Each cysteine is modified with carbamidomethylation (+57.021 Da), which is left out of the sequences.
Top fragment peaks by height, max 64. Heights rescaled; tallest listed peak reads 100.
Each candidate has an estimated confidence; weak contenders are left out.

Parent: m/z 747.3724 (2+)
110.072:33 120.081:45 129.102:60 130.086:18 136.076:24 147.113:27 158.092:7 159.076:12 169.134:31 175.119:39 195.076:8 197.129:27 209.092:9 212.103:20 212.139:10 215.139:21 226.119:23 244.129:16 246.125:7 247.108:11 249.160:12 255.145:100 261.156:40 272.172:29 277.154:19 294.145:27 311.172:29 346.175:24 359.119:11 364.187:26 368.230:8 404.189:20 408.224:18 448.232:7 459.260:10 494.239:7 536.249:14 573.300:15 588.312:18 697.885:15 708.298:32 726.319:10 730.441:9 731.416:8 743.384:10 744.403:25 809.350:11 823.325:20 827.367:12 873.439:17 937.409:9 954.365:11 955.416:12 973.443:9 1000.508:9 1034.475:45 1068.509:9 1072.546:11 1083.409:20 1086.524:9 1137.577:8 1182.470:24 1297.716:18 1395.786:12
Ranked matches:
#1 ELNHSYTQLFNK (0.99)
Mods: none
Monoisotopic mass: 1492.7310 Da
Precursor error: -0.5 ppm
Matched intensity: 31%
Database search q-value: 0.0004
Peak labels: 147.11 y1 | 261.16 y2 | 408.22 y3 | 1000.51 y8 | 1137.58 y9 | 494.24 b4 | 973.44 b8 | 1086.52 b9 | 129.10 y1-H2O | 130.09 y1-NH3 | 244.13 y2-NH3 | 448.23 y7-H2O(2+) | 726.32 b6-H2O | 827.37 b7-H2O | 955.42 b8-H2O | 1068.51 b9-H2O | 215.14 a2 | 110.07 Imm-H | 120.08 Imm-F | 136.08 Imm-Y

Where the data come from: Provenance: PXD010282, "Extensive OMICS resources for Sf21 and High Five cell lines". The study's record names Spodoptera frugiperda and Trichoplusia ni. Experimental condition: strain: Sf21; material: cells; extract: tryptic peptides, high pH reversed-phase prefractionated; method: MaxQuant Andromeda peak list, HCD FTMS. The enzyme used for digestion was trypsin. Multiply charged fragments may be listed at their singly charged m/z, since the data were charge-deconvoluted.